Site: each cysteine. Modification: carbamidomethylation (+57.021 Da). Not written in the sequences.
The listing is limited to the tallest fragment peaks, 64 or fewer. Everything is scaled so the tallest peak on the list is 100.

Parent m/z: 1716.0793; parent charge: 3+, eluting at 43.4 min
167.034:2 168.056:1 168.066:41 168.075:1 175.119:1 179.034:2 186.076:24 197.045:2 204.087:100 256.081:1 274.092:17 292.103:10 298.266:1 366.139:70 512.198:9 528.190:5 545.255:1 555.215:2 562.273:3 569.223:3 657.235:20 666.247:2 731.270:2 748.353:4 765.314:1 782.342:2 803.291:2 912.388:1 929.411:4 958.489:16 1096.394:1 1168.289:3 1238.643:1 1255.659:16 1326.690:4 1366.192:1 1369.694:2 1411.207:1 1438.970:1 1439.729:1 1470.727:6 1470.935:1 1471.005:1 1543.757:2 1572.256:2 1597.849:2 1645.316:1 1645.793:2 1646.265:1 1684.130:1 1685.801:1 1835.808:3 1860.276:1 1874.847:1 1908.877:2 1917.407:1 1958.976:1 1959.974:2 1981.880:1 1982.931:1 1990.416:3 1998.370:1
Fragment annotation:
m/z 175.119: y1
m/z 562.273: y5
m/z 748.353: y6
m/z 958.489: y8
m/z 1255.659: y11
m/z 1326.690: y12
m/z 1597.849: y15
m/z 555.215: b5
m/z 782.342: b7
m/z 929.411: b8
m/z 666.247: b6-NH3
m/z 765.314: b7-NH3
m/z 912.388: b8-NH3
m/z 168.066: HexNAc-2H2O oxonium
m/z 186.076: HexNAc-H2O oxonium
m/z 204.087: HexNAc oxonium
m/z 274.092: NeuAc-H2O oxonium
m/z 292.103: NeuAc oxonium
m/z 366.139: HexHexNAc oxonium
m/z 512.198: HexHexNAcFuc oxonium
m/z 528.190: Hex2HexNAc oxonium
m/z 657.235: HexHexNAcNeuAc oxonium
m/z 1470.727: Y1(2+)
m/z 1543.757: Y1+Fuc(2+)
m/z 1572.256: Y2(2+)
First choice: NPNNDQVFPNGTLAPSIPIWGGSWR with an N-glycan of about 2409 Da, composition not settled (0.90)

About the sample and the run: Digest: trypsin. Peptides were fragmented with HCD.